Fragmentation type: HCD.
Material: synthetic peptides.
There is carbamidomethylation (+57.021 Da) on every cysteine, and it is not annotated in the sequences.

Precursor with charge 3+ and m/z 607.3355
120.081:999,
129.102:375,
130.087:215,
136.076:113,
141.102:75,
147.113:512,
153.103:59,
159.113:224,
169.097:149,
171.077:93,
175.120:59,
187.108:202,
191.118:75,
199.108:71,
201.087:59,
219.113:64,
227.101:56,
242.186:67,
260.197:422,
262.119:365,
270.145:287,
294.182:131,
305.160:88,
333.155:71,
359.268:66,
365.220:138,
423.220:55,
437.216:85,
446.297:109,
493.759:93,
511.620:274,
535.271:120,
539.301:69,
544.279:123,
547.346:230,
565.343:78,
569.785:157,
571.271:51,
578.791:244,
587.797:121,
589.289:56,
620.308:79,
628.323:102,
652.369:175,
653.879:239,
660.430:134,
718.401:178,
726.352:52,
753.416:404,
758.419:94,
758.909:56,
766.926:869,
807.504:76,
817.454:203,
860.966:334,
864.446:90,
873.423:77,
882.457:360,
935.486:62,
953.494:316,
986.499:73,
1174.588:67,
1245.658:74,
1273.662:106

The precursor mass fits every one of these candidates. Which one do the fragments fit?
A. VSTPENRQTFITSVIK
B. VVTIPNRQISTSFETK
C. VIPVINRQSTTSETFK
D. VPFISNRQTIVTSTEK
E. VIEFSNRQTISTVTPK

Best fit: A
Matched fragment ions of the b and y series: 14 for A, 2 for B, 3 for C, 2 for D and 2 for E.

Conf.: firm, 99%
Matched peaks:
120.081  immonium F
766.926  y13 2+
147.113  y1
260.197  y2
129.102  y1-H2O
860.966  y15 2+
270.145  b3-H2O
511.620  y13 3+
653.879  y11 2+
547.346  y5
159.113  a2
130.087  y1-NH3
817.454  y14 2+
187.108  b2
718.401  y12 2+
169.097  b2-H2O
660.430  y6
446.297  y4
1273.662  b11
628.323  b11-H2O 2+
758.419  y13-NH3 2+
807.504  y7
1245.658  a11
199.108  int TP
242.186  y2-H2O
359.268  y3
227.101  int PE
726.352  int PENRQT